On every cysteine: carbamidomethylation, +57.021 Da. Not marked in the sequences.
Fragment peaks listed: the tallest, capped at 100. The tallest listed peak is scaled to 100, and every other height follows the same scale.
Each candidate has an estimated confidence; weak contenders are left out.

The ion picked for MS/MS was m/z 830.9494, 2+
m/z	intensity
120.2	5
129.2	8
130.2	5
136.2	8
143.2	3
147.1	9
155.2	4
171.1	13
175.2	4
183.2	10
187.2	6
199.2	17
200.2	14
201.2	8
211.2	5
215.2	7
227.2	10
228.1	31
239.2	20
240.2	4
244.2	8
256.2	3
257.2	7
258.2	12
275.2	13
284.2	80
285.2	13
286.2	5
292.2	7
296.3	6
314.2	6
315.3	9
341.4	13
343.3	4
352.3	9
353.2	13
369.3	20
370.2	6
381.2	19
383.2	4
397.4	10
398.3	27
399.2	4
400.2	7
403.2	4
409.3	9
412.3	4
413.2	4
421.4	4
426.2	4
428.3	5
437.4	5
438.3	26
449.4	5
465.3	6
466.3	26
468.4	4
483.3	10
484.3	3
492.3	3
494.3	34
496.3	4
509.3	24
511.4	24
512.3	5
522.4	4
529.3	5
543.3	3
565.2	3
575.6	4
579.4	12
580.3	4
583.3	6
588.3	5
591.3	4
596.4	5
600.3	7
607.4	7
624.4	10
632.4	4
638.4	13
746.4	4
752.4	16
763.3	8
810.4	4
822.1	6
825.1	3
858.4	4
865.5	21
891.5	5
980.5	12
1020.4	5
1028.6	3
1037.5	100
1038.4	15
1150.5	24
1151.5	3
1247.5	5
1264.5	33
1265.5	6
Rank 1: LGLINIGDLNEAYQK
Conf.: 99%
PTMs: none | Elemental formula: C74H121N19O24 | Organism: Salmonella phage | Order not fixed by the main ion series: L1-G2
Peak assignments: y9 1037.5; b3 284.2; b5-NH3 494.3; y11 1264.5; y3 438.3; y10 1150.5; b5 511.4; y4 509.3; y7 865.5; a4 369.3; y6 752.4; y9 13C 1038.4; b2 171.1; y5 638.4; y2 275.2; y8 980.5; y2-NH3 258.2; b4 397.4; b6 624.4; a5 483.3; y1 147.1; imm Y 136.2; y2-H2O 257.2; b6-NH3 607.4; y11 13C 1265.5; a6 596.4; b5 13C 512.3; a3 256.2; y4-NH3 492.3; y10 13C 1151.5; a2 143.2

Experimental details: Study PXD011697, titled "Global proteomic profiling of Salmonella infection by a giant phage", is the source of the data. This sample is of Salmonella phage SPN3US origin. Experimental condition: material: cells; medium: M9CA medium with glucose. The digest was prepared with trypsin. Note that the instrument was Orbitrap Fusion Lumos. Fragment tolerance: 0.5 m/z.